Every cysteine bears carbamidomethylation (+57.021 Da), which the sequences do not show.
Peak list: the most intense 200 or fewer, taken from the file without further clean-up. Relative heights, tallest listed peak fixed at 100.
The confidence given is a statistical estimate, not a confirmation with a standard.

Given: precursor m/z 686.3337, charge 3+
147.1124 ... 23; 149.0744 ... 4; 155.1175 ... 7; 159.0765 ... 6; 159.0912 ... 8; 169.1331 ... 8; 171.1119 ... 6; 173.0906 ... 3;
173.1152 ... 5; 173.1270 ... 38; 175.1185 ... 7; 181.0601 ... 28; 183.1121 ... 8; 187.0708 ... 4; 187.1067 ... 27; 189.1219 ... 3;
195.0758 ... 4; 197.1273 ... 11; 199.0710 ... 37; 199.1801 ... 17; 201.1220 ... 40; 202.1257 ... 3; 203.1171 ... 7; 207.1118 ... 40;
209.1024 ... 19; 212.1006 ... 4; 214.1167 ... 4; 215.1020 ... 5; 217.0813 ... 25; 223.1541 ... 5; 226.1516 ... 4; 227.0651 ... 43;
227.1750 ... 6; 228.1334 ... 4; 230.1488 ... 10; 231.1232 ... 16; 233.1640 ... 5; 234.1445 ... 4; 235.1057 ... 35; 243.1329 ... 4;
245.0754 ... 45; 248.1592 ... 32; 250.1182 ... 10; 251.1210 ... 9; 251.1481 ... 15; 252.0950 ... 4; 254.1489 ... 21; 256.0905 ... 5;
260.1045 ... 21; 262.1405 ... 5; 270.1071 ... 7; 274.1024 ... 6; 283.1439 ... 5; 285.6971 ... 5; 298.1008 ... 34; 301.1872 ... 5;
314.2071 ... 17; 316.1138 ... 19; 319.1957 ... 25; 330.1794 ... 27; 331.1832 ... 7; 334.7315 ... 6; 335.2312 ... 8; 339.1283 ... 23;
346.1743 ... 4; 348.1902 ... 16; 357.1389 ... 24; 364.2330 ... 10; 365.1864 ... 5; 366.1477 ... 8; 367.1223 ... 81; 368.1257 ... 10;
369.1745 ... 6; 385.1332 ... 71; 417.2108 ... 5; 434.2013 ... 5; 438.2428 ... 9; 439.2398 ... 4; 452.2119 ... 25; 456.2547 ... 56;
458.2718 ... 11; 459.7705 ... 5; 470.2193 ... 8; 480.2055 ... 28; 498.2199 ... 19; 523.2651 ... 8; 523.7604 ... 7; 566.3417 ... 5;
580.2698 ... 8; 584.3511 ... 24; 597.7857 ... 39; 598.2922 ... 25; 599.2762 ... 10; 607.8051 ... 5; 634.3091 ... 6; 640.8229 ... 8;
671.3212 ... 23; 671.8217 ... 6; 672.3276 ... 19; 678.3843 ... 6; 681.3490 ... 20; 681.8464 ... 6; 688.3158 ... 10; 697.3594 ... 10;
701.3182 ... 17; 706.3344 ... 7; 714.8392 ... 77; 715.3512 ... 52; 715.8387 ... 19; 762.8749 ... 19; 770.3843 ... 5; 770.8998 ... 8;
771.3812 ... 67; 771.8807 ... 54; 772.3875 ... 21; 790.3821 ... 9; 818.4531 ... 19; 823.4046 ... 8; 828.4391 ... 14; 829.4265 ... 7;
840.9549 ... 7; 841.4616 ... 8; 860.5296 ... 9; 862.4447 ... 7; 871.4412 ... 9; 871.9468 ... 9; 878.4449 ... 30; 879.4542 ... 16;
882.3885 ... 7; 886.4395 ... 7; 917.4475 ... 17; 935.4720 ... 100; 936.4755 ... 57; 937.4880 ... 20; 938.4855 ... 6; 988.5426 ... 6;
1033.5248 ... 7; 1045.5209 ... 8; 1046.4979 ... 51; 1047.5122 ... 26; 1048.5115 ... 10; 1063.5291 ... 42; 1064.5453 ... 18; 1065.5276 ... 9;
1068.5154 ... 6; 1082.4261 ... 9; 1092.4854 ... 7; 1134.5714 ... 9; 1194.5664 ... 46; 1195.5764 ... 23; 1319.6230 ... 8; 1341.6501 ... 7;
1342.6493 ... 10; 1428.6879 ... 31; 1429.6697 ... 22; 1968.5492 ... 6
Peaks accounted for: y1 at 147.1124, int. AS at 159.0765, int. AT at 173.0906, int. SL-28 at 173.1270, int. SL-18 at 183.1121, int. DA at 187.0708, int. LL-28 at 199.1801, int. SL at 201.1220, int. SL 13C at 202.1257, int. SF-28 at 207.1118, int. HA at 209.1024, a2 at 217.0813, b2-18 at 227.0651, int. LL at 227.1750, y2-18 at 230.1488, int. SF at 235.1057, b2 at 245.0754, y2 at 248.1592, int. DAS-18 at 256.0905, int. MQ at 260.1045, int. DAS at 274.1024, b3-18 at 298.1008, y3-18 at 301.1872, int. SLL at 314.2071, b3 at 316.1138, y3 at 319.1957, int. LSF-18 at 330.1794, int. LSF-18 13C at 331.1832, int. LSF at 348.1902, int. SFM at 366.1477, b4-18 at 385.1332, y4-18 at 438.2428, y4 at 456.2547, b5-18 at 498.2199, y9-18^2+ at 523.2651, y9-17^2+ at 523.7604, y5-18 at 566.3417, y5 at 584.3511, y10^2+ at 597.7857, y10^2+ 13C at 598.2922, y11^2+ at 671.3212, y11^2+ 13C at 671.8217, y12-17^2+ at 706.3344, y12^2+ at 714.8392, y13-17^2+ at 762.8749, y13^2+ at 771.3812, y13^2+ 13C at 771.8807, y13^2+ 13C2 at 772.3875, y15-18^2+ at 862.4447, y15^2+ at 871.4412, y15^2+ 13C at 871.9468, y7 at 878.4449, y7 13C at 879.4542, y8 at 935.4720, y8 13C at 936.4755, y9-18 at 1045.5209, y9-17 at 1046.4979, y9 at 1063.5291, y10 at 1194.5664, y10 13C at 1195.5764, y11 at 1341.6501, y11 13C at 1342.6493, y12 at 1428.6879
Best match: EDASLLSFMQGYMKHATK - 0.99
Precursor mass error: +1.7 ppm | Explained intensity: 60% | Neutral mass: 2055.979 Da | Residues whose order the peaks leave open: E1-D2, S4-L5, Y12-M13

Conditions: Material from Homo sapiens was analysed. Sample conditions: material: urine; method: MStern blot, Q Exactive, 75 min gradient, DDA. Dissociation method: HCD.